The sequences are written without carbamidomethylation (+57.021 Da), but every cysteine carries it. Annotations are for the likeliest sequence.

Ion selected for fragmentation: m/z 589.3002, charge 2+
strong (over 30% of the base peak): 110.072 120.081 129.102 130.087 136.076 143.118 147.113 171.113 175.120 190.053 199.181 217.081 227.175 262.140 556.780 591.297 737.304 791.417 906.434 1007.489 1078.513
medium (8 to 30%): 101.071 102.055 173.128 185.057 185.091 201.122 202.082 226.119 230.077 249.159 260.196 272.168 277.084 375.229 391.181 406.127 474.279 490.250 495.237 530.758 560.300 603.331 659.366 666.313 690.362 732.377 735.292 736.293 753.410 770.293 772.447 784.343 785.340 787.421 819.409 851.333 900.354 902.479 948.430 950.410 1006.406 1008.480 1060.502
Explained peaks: y1+ +K at 147.113, y2+ +D at 262.140, y3+ +E at 391.181, y5+ +SL at 591.297, y6+ +V at 690.362, y7+ +T at 791.417, y8+ +D at 906.434, y9+ +T at 1007.489, y10+ +A at 1078.513, b2+ +VA at 171.113, b8+ at 787.421, y1-H2O+ at 129.102, y1-NH3+ at 130.087, y9-H2O++ at 495.237, y10-H2O+ at 1060.502, y10-H2O++ at 530.758, a2+ at 143.118, immonium E at 102.055
Proposed peptides:
1. VATDTVSLEDK | 0.99
Mods: none; Formula: C49H84N12O21; Monoisotopic mass: 1176.5874 Da; Error: -1.3 ppm; Observed mass: 1176.586 Da; Cleavage: one end was not made by the enzyme; Order taken from the database: S7-L8

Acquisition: Peptides were generated by digestion with trypsin. The fragments were produced by HCD.